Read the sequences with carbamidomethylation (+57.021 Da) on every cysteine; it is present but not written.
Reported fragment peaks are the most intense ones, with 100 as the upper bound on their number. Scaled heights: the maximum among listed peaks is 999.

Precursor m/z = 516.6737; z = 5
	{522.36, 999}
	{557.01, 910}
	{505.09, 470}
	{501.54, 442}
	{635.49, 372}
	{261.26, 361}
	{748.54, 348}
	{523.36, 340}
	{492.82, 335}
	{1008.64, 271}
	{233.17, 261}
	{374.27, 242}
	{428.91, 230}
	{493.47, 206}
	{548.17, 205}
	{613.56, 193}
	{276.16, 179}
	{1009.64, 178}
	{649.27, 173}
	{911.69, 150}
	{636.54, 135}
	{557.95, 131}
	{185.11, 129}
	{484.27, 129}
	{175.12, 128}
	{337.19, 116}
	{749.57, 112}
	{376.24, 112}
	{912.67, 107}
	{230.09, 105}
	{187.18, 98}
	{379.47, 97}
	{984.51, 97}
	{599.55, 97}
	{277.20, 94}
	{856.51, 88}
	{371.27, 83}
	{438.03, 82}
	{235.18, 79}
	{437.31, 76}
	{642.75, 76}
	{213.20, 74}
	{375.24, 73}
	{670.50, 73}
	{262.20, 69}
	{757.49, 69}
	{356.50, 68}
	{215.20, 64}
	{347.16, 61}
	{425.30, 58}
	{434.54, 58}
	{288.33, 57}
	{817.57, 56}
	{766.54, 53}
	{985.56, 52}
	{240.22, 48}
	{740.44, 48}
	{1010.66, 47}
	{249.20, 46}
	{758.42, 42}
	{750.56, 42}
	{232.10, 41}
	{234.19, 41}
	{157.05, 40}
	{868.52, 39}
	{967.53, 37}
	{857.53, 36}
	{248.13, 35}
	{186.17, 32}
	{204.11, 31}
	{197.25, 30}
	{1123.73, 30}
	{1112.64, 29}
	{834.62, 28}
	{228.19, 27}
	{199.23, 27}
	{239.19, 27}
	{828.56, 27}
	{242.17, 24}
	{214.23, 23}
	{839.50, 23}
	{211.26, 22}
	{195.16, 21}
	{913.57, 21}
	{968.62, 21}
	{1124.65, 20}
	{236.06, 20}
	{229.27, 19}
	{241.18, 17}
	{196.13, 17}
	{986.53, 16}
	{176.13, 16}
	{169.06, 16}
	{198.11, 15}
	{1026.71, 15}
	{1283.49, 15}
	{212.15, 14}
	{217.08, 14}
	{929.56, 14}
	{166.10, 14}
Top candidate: KEDRIDVQQLACDPYLLPHIR (confidence 0.99)
Mods: only the fixed ones; Formula: C113H183N33O34S; Matched intensity: 58%; Order not shown by the fragments: K1-D3, R4-D6, A11-C12
Identified fragments: 175.12 (y1), 187.18 (b3^2), 213.20 (y3^2), 240.22 (b2-H2O), 288.33 (y2), 379.47 (b6^2), 425.30 (y3), 428.91 (b7^2 or y10^3), 492.82 (b8^2), 505.09 (y8^2), 522.36 (y4), 523.36 (y4 iso1), 557.01 (b9^2 or b14^3), 613.56 (b10^2), 635.49 (y5), 636.54 (y5 iso1), 649.27 (b16^3 or b11^2), 740.44 (b6-NH3), 748.54 (y6), 749.57 (y6 iso1), 757.49 (b6), 758.42 (b6 iso1), 839.50 (b7-NH3), 856.51 (b7), 857.53 (b7 iso1), 911.69 (y7), 912.67 (y7 iso1), 967.53 (b8-NH3), 968.62 (b8-NH3 iso1), 984.51 (b8), 985.56 (b8 iso1), 1008.64 (y8), 1009.64 (y8 iso1), 1112.64 (b9), 1123.73 (y9), 1124.65 (y9 iso1)

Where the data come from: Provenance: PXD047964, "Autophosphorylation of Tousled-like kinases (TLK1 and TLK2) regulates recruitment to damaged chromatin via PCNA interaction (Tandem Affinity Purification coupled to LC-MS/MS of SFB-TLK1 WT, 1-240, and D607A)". Sample source (organism): Homo sapiens. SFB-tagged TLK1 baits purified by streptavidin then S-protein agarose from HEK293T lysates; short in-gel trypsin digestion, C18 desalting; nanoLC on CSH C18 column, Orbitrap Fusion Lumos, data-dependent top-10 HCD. Experimental condition: strain: HEK293T; material: cells; treatment: tandem affinity purification with SFB-TLK1 bait; extract: streptavidin and S-protein affinity purified complexes. Enzyme used for proteolysis: trypsin. Which instrument? Orbitrap Fusion Lumos. Low-resolution MS/MS; allow 0.5 m/z on fragment masses.